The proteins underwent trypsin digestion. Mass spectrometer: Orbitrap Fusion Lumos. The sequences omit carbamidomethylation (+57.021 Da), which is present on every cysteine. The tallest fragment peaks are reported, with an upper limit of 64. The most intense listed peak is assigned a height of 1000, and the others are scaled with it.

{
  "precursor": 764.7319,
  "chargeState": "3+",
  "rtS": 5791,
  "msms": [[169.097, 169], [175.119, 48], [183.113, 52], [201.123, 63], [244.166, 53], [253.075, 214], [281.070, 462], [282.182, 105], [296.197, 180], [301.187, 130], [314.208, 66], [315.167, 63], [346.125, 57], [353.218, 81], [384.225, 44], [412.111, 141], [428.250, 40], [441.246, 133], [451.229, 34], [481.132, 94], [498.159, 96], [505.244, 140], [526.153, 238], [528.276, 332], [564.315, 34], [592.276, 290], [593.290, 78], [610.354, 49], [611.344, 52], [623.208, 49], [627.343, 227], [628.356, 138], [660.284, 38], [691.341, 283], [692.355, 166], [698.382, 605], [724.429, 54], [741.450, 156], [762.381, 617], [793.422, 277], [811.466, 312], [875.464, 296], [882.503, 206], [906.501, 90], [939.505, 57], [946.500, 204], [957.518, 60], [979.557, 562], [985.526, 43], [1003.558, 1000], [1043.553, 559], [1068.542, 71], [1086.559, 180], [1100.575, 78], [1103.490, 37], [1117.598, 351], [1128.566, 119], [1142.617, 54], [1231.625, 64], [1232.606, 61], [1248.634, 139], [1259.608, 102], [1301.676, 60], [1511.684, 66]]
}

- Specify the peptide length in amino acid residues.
  22 residues in total.

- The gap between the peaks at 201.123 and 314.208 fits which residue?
  Between the peaks lies a gap of 113.085, matching leucine or isoleucine (L/I), for which the residue mass is 113.084.

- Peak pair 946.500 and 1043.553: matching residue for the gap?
  Observed difference: 97.053. Matching residue: proline (P). Residue mass: 97.053.

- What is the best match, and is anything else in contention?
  {"VTLLSNLSEEYPAIAVSGM(ox)GPK": "confident, 99%"}

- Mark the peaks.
  - 244.166: y2 +PK
- 301.187: y3 +G
- 505.244: y5 +GM(ox)
- 592.276: y6 +S
- 691.341: y7 +V
- 762.381: y8 +A
- 875.464: y9 +I
- 946.500: y10 +A
- 1043.553: y11 +P
- 201.123: b2 +VT
- 314.208: b3 +L
- 741.450: b7
- 957.518: b9 +SE
- 1086.559: b10 +E
- 384.225: y4-CH4SO
- 441.246: y5-CH4SO
- 528.276: y6-CH4SO
- 627.343: y7-CH4SO
- 698.382: y8-CH4SO
- 811.466: y9-CH4SO
- 882.503: y10-CH4SO
- 979.557: y11-CH4SO
- 1142.617: y12-CH4SO
- 183.113: b2-H2O
- 296.197: b3-H2O
- 610.354: b6-H2O
- 611.344: b6-NH3
- 724.429: b7-NH3
- 939.505: b9-H2O
- 1231.625: b11-H2O
- 1232.606: b11-NH3
- 282.182: int PAI
- 315.167: int LSN
- 346.125: int SEE
- 353.218: int PAIA
- 428.250: int LLSN